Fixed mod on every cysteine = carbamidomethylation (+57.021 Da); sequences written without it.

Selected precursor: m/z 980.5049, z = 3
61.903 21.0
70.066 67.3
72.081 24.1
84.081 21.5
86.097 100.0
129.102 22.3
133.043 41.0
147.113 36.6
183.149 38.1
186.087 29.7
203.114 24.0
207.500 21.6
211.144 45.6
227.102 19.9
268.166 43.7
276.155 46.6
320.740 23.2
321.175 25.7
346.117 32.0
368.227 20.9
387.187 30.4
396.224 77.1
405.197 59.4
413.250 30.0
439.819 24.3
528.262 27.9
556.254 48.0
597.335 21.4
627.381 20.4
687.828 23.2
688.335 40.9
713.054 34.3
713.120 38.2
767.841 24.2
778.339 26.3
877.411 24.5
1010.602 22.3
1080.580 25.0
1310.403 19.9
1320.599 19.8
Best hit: KATLNVGNVLPIGQCPEGTIVCNVEEK
P(correct): 0.90
PTMs: only the fixed ones
Molecular formula: C125H211N35O42S2
Bond coverage: 9 of 26
Source protein: Large subunit ribosomal protein L8 (CNAG_05232, J9VJ71)
Protein positions: 92-118
Protein's organism: Cryptococcus neoformans
Order not fixed by the main ion series: K1-V6, G7-L10, P11-Q14, P16-I20, C22-V24
Explained peaks: 70.066 imm. P | 72.081 imm. V | 84.081 imm. K-NH3 | 86.097 imm. L/I | 129.102 y_1-H2O | 133.043 imm. C(cam) | 147.113 y_1 | 268.166 internal PIG | 276.155 y_2 | 346.117 internal GQC | 387.187 y_3-H2O | 396.224 internal PIGQ | 405.197 y_3 | 556.254 internal PIGQC | 627.381 b_6 | 687.828 y_12++ | 767.841 y_13++ | 778.339 y_6 | 877.411 y_7 | 1010.602 b_10

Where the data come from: This one is from Cryptococcus neoformans VNI. Protease for the digest: trypsin. Mass spectrometer: Q Exactive HF.